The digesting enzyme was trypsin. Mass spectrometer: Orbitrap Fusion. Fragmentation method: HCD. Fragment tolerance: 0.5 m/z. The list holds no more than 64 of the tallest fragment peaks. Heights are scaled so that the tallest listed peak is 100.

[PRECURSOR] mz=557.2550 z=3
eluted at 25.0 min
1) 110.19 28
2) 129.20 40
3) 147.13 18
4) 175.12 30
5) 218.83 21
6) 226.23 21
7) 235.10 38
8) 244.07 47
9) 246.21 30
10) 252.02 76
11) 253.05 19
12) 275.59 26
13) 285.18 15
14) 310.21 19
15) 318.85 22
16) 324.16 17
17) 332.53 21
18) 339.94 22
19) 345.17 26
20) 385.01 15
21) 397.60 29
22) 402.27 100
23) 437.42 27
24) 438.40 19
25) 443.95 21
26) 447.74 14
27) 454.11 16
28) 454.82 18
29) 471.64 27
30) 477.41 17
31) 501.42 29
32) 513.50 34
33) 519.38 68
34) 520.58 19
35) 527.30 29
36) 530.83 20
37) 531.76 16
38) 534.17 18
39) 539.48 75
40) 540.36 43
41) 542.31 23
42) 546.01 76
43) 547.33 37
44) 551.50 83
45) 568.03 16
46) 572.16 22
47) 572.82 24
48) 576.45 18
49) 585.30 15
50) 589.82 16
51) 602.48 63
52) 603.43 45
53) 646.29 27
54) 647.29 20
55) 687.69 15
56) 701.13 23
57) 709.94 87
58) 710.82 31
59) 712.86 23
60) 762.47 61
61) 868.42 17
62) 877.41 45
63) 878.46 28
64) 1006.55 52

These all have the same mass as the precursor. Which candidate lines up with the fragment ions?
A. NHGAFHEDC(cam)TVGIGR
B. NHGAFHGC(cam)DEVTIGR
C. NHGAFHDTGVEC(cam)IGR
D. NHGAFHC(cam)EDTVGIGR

The answer is A, NHGAFHEDC(cam)TVGIGR.

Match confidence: high, 99%
Assigned peaks: 175.12 [y(1)] | 345.17 [y(3)] | 402.27 [y(4)] | 501.42 [y(5)] | 602.48 [y(6)] | 762.47 [y(7)] | 877.41 [y(8)] | 1006.55 [y(9)] | 709.94 [y(13) 2+] | 519.38 [y(14) 3+] | 252.02 [b(2)] | 527.30 [b(5)] | 235.10 [b(2)-NH3] | 576.45 [b(10)-H2O 2+] | 454.82 [b(8) 2+ or y(12) 3+] | 585.30 [b(10) 2+ or y(6)-NH3] | 646.29 [b(6)-H2O or y(11) 2+] | 551.50 [prec-H2O 3+] | 110.19 [H immonium] | 878.46 [y(8) iso1]